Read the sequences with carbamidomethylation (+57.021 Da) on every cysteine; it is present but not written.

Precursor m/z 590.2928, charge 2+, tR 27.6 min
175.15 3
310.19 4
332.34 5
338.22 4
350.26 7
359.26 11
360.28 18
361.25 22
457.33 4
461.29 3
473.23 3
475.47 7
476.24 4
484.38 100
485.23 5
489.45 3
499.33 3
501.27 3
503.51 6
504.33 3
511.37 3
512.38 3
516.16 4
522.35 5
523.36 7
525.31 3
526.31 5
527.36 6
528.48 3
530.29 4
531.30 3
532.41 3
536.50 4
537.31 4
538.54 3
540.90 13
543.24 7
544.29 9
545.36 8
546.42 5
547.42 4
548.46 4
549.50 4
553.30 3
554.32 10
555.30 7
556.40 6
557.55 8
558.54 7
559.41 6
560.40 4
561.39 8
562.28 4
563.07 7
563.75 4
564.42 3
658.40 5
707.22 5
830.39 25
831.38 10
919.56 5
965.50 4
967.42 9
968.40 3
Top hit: VLHGDYYANK (secure, 99%)
Calculated mass: 1178.5720 Da
Share of listed intensity explained: 39%
Bond coverage: 5 of 9
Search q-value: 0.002
From protein: Eukaryotic translation initiation factor 3 subunit (TCDM_06133, V5BLM5)
Protein's organism: Trypanosoma cruzi
Precursor neutral mass: 1178.571 Da
Residues the ladder does not order: G4-D5, Y6-A8, N9-K10
Assignments: 350.26 [b3], 484.38 [y8 2+], 522.35 [b5], 540.90 [y9 2+], 658.40 [y5], 830.39 [y7], 831.38 [y7 M+1], 919.56 [b8], 967.42 [y8], 968.40 [y8 M+1]

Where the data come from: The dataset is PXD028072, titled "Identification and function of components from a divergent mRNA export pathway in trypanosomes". The specimen is from Trypanosoma cruzi Dm28c. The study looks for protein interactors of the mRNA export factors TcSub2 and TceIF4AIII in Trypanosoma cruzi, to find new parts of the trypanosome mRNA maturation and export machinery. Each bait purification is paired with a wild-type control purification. Conditions of this sample: strain: Dm28c; genotype: wild type. Proteolytic enzyme: trypsin. Data were collected on LTQ Orbitrap XL ETD. MS2 resolution: low (0.5 m/z tolerance).